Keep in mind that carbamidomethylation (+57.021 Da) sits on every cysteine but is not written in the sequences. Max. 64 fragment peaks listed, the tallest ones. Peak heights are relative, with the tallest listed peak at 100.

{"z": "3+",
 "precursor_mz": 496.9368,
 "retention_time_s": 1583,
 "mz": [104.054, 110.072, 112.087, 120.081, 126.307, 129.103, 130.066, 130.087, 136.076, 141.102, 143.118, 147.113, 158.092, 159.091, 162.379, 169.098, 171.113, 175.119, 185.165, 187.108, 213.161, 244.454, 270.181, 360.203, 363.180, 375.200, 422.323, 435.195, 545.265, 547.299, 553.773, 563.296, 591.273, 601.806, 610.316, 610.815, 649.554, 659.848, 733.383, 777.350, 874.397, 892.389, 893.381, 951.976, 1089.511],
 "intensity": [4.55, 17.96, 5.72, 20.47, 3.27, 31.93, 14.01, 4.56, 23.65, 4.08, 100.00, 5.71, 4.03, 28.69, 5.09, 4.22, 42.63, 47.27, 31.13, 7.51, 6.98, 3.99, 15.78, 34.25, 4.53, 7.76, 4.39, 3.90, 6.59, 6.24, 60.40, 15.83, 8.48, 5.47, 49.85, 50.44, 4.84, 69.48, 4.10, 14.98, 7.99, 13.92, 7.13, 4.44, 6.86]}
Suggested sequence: GIVINTGDRTVMGR
Confidence in the match: 0.99
Molecular formula: C61H109N21O20S | Calculated monoisotopic mass: 1487.7878 Da | Explained intensity: 67% | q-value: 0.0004 | Precursor neutral mass: 1487.789 Da | Order taken from the database: G1-I2, N5-D8, T10-V11, M12-G13
Explained peaks:
104.05,imm M
112.09,imm R-NH3
143.12,a2
158.09,y1-NH3
171.11,b2
175.12,y1
185.17,internal-IV-CO
213.16,internal-IV
270.18,b3
360.20,y6^2+
363.18,y3
553.77,y10^2+
563.30,y5
601.81,y11-NH3^2+
610.32,y11^2+
610.82,y11^2+ iso1
659.85,y12^2+
1089.51,y10-NH3

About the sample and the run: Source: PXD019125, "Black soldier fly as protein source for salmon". The sample originates from Salmo salar. Conditions of this sample: material: skin mucus; time: 7 weeks of feeding. The digest was prepared with trypsin. Peptides were fragmented with HCD and the spectra were recorded on Q Exactive.